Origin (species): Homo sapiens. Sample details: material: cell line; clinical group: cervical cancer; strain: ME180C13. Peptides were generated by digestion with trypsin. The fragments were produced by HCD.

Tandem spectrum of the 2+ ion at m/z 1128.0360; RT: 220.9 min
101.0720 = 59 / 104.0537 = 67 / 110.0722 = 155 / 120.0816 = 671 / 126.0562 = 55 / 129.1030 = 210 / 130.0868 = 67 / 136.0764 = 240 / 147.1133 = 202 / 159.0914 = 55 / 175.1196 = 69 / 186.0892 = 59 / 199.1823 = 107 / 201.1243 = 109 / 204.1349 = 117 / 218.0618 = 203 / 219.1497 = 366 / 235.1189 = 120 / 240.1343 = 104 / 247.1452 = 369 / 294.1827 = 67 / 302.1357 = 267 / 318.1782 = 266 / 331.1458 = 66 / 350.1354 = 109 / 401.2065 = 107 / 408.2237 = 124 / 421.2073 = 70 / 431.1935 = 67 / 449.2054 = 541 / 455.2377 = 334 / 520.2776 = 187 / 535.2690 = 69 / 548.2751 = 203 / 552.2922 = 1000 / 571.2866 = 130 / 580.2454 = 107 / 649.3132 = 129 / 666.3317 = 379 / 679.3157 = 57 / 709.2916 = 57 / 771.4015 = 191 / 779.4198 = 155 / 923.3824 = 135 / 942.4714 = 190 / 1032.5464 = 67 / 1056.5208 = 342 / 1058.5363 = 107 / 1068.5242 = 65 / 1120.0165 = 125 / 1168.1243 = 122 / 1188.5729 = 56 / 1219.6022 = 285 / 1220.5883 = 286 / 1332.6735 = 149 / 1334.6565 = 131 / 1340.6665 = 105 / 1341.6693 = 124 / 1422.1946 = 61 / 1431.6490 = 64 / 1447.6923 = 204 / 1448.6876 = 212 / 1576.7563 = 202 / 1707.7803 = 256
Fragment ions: y1 +K at 147.1133, y2 +G at 204.1349, y3 +N at 318.1782, y4 +H at 455.2377, y5 +P at 552.2922, y6 +N at 666.3317, y7 +I at 779.4198, y8 +Y at 942.4714, y9 +N at 1056.5208, y10 +Y at 1219.6022, y11 +L at 1332.6735, y12 +D at 1447.6923, y13 +E at 1576.7563, y14 +M at 1707.7803, b2 +VF at 247.1452, b4 +SD at 449.2054, b5 +V at 548.2751, b6 +M at 679.3157, b8 +ED at 923.3824, y1-H2O at 129.1030, y1-NH3 at 130.0868, y5-NH3 at 535.2690, y6-NH3 at 649.3132, b4-H2O at 431.1935, a2 at 219.1497, a4 at 421.2073, a5 at 520.2776, internal-PH at 235.1189, internal-SDV at 302.1357, internal-FSD at 350.1354, imm(M) at 104.0537, imm(H) at 110.0722, imm(F) at 120.0816, imm(Y) at 136.0764, y12 M+1 at 1448.6876
Likeliest peptide: VFSDVMEDLYNYINPHNGK
Chance of being right: 99%
PTMs: none
Formula: C101H147N25O32S
Theoretical neutral mass: 2254.0365 Da
Precursor error: +9.3 ppm
Share of listed intensity explained: 74%
Cleavages seen: 16 of 18
Protein: Ribonucleoside-diphosphate reductase large subunit (RRM1, P23921)
Observed mass: 2254.057 Da
Order taken from the database: V1-F2, S3-D4